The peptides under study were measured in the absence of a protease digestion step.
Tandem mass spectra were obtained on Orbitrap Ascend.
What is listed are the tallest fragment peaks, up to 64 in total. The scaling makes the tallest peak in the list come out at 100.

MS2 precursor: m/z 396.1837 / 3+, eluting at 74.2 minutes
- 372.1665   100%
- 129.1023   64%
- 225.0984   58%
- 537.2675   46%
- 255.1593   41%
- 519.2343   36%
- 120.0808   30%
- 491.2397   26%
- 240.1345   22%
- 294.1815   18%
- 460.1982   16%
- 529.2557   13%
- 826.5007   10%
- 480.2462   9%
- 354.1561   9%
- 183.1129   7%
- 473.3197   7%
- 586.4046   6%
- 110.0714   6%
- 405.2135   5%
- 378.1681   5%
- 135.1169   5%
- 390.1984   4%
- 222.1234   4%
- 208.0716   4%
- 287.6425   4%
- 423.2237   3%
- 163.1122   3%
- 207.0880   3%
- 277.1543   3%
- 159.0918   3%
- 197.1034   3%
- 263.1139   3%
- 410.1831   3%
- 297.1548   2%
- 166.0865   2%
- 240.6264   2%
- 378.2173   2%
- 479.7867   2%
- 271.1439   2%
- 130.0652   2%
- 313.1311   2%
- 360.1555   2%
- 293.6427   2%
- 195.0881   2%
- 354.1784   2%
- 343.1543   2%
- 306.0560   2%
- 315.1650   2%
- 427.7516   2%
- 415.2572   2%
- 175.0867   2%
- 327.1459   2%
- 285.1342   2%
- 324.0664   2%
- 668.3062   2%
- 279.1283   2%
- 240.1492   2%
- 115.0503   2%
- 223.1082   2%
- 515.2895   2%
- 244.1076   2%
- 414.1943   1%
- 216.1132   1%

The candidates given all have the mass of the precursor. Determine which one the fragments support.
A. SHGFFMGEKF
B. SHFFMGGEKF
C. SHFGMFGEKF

Answer: B
How many b and y ions does each candidate match? 7 for A, 11 for B and 8 for C.

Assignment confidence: 99%
Explained peaks: {"imm H": 110.0714, "int(GG)": 115.0503, "imm F": 120.0808, "y1": 166.0865, "a2": 197.1034, "b2-18": 207.0880, "b2": 225.0984, "y4^2+": 240.6264, "y2-17": 277.1543, "int(HF)": 285.1342, "y2": 294.1815, "int(GEK-18)": 297.1548, "int(GEK)": 315.1650, "b6^2+": 354.1561, "b3": 372.1665, "y3-18": 405.2135, "y3": 423.2237, "y4": 480.2462, "a4": 491.2397, "b4": 519.2343, "y5": 537.2675, "y6": 668.3062}